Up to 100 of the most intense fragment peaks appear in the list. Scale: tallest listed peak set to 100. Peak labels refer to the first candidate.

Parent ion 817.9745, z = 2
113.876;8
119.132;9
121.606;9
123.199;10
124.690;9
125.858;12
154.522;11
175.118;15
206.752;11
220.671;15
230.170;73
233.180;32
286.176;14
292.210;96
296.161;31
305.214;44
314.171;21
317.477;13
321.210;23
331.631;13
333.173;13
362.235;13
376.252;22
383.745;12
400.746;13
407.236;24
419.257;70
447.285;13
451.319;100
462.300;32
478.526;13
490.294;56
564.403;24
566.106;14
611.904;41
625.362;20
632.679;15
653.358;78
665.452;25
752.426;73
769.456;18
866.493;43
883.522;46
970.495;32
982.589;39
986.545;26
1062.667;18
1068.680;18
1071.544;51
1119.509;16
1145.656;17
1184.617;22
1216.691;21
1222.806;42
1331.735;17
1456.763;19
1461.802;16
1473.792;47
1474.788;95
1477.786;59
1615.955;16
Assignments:
mz,ion
451.319,y(1)+
564.403,y(2)+
665.452,y(3)+
883.522,y(4)+
982.589,y(5)+
1145.656,y(6)+
1216.691,y(7)+
419.257,b(1)+
490.294,b(2)+
653.358,b(3)+
752.426,b(4)+
970.495,b(5)+
1071.544,b(6)+
1184.617,b(7)+
866.493,y(4)-NH3+
462.300,a(2)+
625.362,a(3)+
305.214,intact tag
Proposed sequence: (tmtpro)-NAYVW(diox)TLK(tmtpro) (probable, 90%)
Modifications: a TMTpro tag on the N-terminus, dioxidation on W5 and a TMTpro tag on K8 | Molecular formula: C64[13C]14H121N13[15N]4O20 | Monoisotopic mass: 1633.9325 Da | Matched intensity: 44% | Bonds covered: 7 of 7 | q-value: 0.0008 | Residues the ladder does not order: none

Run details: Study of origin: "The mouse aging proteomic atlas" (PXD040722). Biological source: Mus musculus. Conditions of this sample: strain: C57BL/6J; genotype: wild type; mixed in run: ages 6, 15, 24 and 30 months. The protease here was trypsin. MS used: Orbitrap Fusion Lumos.